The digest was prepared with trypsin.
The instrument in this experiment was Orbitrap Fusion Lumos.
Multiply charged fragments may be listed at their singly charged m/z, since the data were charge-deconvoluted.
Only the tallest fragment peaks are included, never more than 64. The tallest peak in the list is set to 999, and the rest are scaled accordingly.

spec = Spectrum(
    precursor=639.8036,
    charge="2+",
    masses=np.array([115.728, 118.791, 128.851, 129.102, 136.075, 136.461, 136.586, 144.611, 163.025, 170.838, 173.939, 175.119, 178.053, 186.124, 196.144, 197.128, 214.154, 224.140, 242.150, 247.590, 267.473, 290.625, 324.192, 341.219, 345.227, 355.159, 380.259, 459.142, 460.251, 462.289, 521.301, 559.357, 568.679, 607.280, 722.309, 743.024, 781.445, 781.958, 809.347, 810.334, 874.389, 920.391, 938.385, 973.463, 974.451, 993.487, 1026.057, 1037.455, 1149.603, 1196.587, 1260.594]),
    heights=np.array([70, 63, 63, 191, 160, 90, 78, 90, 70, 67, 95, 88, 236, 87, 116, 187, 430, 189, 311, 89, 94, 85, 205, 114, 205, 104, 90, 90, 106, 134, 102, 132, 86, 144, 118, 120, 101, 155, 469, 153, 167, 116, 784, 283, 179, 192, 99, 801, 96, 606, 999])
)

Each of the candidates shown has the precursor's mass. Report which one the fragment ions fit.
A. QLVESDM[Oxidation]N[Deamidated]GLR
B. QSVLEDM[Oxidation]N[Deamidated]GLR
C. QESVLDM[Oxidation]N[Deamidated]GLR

A

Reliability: 0.99
Ions assigned:
175.119	y1
214.154	a2
224.140	b2-H2O
242.150	b2
324.192	b3-NH3
341.219	b3
345.227	y3
460.251	y4
607.280	y5
722.309	y6
809.347	y7
874.389	y8-CH4SO
938.385	y8
973.463	y9-CH4SO
1037.455	y9